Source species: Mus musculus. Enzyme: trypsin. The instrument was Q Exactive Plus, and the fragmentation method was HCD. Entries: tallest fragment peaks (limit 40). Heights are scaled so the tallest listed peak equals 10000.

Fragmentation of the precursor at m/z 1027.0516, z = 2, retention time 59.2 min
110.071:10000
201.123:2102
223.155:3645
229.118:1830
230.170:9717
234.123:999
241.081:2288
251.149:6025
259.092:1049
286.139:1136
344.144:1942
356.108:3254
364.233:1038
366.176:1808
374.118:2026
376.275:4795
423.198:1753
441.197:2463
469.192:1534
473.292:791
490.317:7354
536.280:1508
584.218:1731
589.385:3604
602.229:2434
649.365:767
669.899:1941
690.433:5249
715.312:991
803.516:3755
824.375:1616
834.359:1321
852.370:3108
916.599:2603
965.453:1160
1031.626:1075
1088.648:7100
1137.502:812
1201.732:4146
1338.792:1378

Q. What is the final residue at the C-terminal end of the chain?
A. K = lysine.

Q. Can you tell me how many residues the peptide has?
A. Residue count: 16.

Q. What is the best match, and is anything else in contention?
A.
  EEDIDLHLGDILTVNK(+229.16) | 99%

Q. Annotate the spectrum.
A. 110.071 immonium H, 230.170 tag ion, 490.317 y2, 1088.648 y8, 251.149 internal-LH, 690.433 y4, 376.275 y1, 1201.732 y9, 803.516 y5, 223.155 internal-LH-CO, 589.385 y3, 356.108 b3-H2O, 852.370 b7, 916.599 y6, 602.229 b5, 241.081 b2-H2O, 201.123 internal-TV, 374.118 b3, 344.144 internal-DID, 669.899 y10++, 229.118 internal-DI, 366.176 internal-DLH, 423.198 internal-HLGD, 584.218 b5-H2O, 824.375 a7, 469.192 b4-H2O, 1338.792 y10, 834.359 b7-H2O, 965.453 b8, 286.139 internal-LGD, 1031.626 y7, 259.092 b2, 364.233 internal-LHL, 715.312 b6, 1137.502 b10, 473.292 y2-NH3

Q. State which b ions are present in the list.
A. b2, b3, b5, b6, b7, b8 and b10.

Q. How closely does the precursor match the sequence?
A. The error is -2.7 ppm relative to the theoretical m/z of 1027.0544.

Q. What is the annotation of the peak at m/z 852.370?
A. The ion at m/z 852.370 is b7, corresponding to the first 7 residues (EEDIDLH), charge 1+.

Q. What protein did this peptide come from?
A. Phosphatidylinositol 3-kinase regulatory subunit alpha (Pik3r1, P26450), residues 19 to 34.